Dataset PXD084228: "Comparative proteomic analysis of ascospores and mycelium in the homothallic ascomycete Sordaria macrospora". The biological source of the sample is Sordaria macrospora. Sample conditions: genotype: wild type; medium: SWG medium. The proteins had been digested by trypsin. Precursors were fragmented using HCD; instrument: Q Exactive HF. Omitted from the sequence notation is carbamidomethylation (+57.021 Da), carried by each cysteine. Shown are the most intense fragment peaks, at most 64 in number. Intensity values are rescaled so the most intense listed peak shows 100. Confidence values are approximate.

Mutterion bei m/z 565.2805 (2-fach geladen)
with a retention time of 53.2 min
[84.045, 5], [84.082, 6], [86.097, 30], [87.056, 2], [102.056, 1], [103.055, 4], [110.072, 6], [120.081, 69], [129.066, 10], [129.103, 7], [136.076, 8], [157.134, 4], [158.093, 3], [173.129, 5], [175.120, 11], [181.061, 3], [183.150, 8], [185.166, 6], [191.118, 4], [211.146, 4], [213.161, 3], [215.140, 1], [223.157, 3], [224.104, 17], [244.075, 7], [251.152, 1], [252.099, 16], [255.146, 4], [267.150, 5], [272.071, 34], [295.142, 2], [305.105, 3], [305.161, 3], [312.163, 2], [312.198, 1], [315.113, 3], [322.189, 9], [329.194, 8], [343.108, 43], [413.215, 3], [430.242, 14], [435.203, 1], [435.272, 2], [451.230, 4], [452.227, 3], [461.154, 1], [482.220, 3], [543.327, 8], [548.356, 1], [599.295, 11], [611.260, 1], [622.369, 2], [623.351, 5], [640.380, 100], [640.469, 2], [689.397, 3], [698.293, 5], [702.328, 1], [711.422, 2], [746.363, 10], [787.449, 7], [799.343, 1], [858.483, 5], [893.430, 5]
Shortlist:
* (pyro)-QCAFPLTGPR	very high
Modifications: cyclisation to pyroglutamate on the N-terminus | Molecular formula: C50H76N14O14S | Calculated monoisotopic mass: 1128.5386 Da | Bonds covered: 7 of 9 | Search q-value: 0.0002 | Measured neutral mass: 1128.546 Da
Assigned peaks:
[84.045, 5] [a1], [84.082, 6] [?], [86.097, 30] [immonium L/I], [87.056, 2] [?], [102.056, 1] [?], [103.055, 4] [?], [110.072, 6] [?], [120.081, 69] [immonium F], [129.066, 10] [?], [129.103, 7] [?], [136.076, 8] [?], [157.134, 4] [?], [158.093, 3] [y1-17], [173.129, 5] [?], [175.120, 11] [y1], [181.061, 3] [?], [183.150, 8] [int. PL-28], [185.166, 6] [?], [191.118, 4] [?], [211.146, 4] [int. PL], [213.161, 3] [?], [215.140, 1] [int. LT], [223.157, 3] [?], [224.104, 17] [?], [244.075, 7] [a2], [251.152, 1] [?], [252.099, 16] [?], [255.146, 4] [y2-17], [267.150, 5] [?], [272.071, 34] [b2], [295.142, 2] [?], [305.105, 3] [?], [305.161, 3] [?], [312.163, 2] [?], [312.198, 1] [?], [315.113, 3] [a3], [322.189, 9] [?], [329.194, 8] [y3], [343.108, 43] [b3], [413.215, 3] [y4-17], [430.242, 14] [y4], [435.203, 1] [?], [435.272, 2] [?], [451.230, 4] [?], [452.227, 3] [?], [461.154, 1] [?], [482.220, 3] [?], [543.327, 8] [y5], [548.356, 1] [?], [599.295, 11] [?], [611.260, 1] [?], [622.369, 2] [y6-18], [623.351, 5] [y6-17], [640.380, 100] [y6], [640.469, 2] [?], [689.397, 3] [?], [698.293, 5] [?], [702.328, 1] [?], [711.422, 2] [?], [746.363, 10] [?], [787.449, 7] [y7], [799.343, 1] [?], [858.483, 5] [y8], [893.430, 5] [?]